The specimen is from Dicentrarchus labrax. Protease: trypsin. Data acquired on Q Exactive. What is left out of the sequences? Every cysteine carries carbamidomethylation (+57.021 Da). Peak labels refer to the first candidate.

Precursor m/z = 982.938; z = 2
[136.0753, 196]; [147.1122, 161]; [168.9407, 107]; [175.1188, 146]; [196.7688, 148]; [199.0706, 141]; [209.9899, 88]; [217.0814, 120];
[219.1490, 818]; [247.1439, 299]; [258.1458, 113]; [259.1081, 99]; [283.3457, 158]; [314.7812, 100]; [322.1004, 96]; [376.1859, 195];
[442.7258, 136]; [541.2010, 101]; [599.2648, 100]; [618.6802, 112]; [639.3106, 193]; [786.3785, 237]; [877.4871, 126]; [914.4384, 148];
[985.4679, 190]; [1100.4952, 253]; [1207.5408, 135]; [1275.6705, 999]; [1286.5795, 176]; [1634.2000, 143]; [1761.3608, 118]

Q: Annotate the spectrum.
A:
147.1122 → y1
639.3106 → y5
786.3785 → y6
914.4384 → y7
985.4679 → y8
1100.4952 → y9
1286.5795 → y10
247.1439 → b2
376.1859 → b3
258.1458 → y2-17
219.1490 → a2
199.0706 → int ES-18
217.0814 → int ES
136.0753 → imm. Y

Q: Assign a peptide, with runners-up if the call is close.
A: FVESSEWDAQFSNYQK [0.99]

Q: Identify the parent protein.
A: Alpha-mannosidase (man2a1, A0A8P4K163), residues 420 to 435.

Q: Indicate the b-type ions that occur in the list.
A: b2 and b3.

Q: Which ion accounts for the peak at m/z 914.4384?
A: m/z 914.4384 is identified as y7, representing the last 7 residues (QFSNYQK), charge 1+.

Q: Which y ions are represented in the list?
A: y1, y5, y6, y7, y8, y9 and y10.